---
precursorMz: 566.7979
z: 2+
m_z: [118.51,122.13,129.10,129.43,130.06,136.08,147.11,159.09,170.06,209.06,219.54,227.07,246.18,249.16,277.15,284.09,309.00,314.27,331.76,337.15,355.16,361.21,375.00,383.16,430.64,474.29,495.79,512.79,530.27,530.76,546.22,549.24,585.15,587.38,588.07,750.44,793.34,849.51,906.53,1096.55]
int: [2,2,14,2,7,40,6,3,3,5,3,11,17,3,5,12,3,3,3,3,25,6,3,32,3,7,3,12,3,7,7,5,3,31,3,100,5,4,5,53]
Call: EN[Ammonia-loss]GVYLIDVK
Probability correct: 0.75
Lower-ranked matches: none
Observed mass: 1131.581 Da
Explained peaks: [(129.10, "y1-H2O"), (136.08, "imm Y"), (147.11, "y1"), (209.06, "b2-H2O"), (227.07, "b2"), (246.18, "y2"), (249.16, "int. YL-CO"), (277.15, "int. YL"), (284.09, "b3"), (355.16, "a4"), (361.21, "y3"), (383.16, "b4"), (474.29, "y4"), (546.22, "b5"), (587.38, "y5"), (750.44, "y6"), (849.51, "y7"), (906.53, "y8")]

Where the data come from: Source organism: Homo sapiens. Recorded for this sample: strain: Jurkat T cells with Raji B cells; material: cell lysate; extract: Strep-Tactin affinity purification of PD-1 complexes. The protease used was trypsin. Acquisition was done on Orbitrap Fusion Lumos. Multiply charged fragments may be listed at their singly charged m/z, since the data were charge-deconvoluted.